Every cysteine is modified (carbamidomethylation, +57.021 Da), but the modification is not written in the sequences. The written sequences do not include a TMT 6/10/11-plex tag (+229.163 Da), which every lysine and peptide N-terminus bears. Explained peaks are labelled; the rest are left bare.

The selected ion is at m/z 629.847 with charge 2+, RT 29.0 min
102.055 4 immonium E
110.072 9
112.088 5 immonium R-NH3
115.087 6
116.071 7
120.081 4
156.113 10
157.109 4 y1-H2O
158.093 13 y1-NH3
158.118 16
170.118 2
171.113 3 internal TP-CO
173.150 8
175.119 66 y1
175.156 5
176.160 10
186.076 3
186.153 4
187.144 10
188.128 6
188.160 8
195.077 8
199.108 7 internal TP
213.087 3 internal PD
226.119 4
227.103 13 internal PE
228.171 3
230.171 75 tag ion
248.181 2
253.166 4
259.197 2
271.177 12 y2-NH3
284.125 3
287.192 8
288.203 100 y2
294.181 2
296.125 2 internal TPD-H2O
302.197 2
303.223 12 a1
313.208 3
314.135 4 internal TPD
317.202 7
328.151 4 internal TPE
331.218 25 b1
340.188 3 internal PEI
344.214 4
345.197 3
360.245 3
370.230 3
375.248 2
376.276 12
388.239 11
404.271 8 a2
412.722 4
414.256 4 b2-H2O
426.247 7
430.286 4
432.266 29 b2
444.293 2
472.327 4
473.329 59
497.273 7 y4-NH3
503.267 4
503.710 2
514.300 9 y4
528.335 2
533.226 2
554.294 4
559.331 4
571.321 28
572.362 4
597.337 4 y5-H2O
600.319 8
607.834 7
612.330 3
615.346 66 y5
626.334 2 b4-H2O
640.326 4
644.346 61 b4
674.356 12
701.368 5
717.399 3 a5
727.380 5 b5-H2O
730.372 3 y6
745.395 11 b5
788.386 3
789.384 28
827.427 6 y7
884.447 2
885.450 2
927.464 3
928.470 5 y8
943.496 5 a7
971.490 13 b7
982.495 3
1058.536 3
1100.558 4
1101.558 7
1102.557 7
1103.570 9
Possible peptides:
- TTPDTPEIR [very strong, 99%]
Bonds covered: 7 of 8; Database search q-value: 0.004; Specificity: one end was not made by the enzyme

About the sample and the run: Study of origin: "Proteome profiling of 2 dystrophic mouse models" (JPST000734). Organism: Mus musculus. The sample: strain: C57BL/6 background; material: tibialis anterior muscle; health: mixed: healthy and Duchenne muscular dystrophy models; time: 16 weeks of age; multiplexed genotypes: wild type, mdx, mdx52 (3 mice each); fraction: IEF fraction 33. Protein cleavage by trypsin. Instrument used: Q Exactive. Fragmentation used: HCD.